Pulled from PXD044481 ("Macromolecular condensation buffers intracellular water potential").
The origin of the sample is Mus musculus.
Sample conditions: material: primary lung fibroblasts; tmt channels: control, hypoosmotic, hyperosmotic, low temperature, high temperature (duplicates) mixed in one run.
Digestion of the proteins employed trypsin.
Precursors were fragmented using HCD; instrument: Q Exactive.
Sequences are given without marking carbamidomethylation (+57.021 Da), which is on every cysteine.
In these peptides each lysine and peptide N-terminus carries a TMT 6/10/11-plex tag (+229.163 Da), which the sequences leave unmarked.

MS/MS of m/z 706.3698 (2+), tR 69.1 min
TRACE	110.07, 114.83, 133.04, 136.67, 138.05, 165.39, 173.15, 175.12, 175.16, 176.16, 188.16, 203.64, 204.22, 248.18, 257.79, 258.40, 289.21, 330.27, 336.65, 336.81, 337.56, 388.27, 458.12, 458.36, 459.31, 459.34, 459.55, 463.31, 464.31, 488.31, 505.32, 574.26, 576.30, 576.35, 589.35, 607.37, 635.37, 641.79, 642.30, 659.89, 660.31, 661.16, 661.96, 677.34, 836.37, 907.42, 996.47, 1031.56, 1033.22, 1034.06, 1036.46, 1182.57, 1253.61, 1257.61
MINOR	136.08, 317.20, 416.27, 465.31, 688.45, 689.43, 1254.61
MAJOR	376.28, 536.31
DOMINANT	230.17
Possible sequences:
1. SVCEMAEK 99%
Modifications: only the fixed ones | Chemical formula: C53[13C]8H104N12[15N]2O19S2 | Monoisotopic mass: 1410.7253 Da | Bond coverage: 6 of 7 | From protein: Perilipin-2 (Plin2, P43883) | Protein positions: 45-52 | Neutral mass: 1410.725 Da
Annotated peaks: [(133.04, "Imm-C(cam)"), (230.17, "cleaved tag"), (289.21, "a(1)"), (317.20, "b(1)"), (376.28, "y(1)"), (388.27, "a(2)"), (416.27, "b(2)"), (505.32, "y(2)"), (576.30, "b(3)"), (576.35, "y(3)"), (836.37, "b(5)"), (907.42, "b(6)"), (996.47, "y(6)"), (1036.46, "b(7)")]